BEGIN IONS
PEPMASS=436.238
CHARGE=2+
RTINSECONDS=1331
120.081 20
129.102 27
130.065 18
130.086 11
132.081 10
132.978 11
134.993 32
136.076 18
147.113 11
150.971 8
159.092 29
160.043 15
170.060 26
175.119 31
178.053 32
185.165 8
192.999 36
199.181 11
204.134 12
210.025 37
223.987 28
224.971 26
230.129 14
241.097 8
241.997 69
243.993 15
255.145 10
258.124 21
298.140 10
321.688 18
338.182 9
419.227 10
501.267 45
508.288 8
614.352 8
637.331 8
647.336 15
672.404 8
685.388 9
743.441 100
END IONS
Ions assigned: y1-H2O at 129.102, y1-NH3 at 130.086, y1 at 147.113, immonium W at 159.092, y2 at 204.134, a2 at 230.129, b2 at 258.124, y5 at 501.267, y6 at 614.352, y7 at 685.388
Top hit: WAIPAEGK, probability 99%
Calculated mass: 870.4600 Da
Intensity explained: 22%
Bond coverage: 5 of 7
Protein: Mitochondrial thiamine pyrophosphate carrier (SLC25A19, Q9HC21)
Position in protein: 205-212
Protein's organism: Homo sapiens
Measured neutral mass: 870.461 Da
Order not shown by the fragments: P4-E6

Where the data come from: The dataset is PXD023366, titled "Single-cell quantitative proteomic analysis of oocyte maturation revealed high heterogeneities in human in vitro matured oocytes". Species: Homo sapiens. Sample conditions: material: oocyte (single cell); time: metaphase II; treatment: in vitro maturation. Cleavage enzyme: trypsin. Instrument: Q Exactive HF, HCD.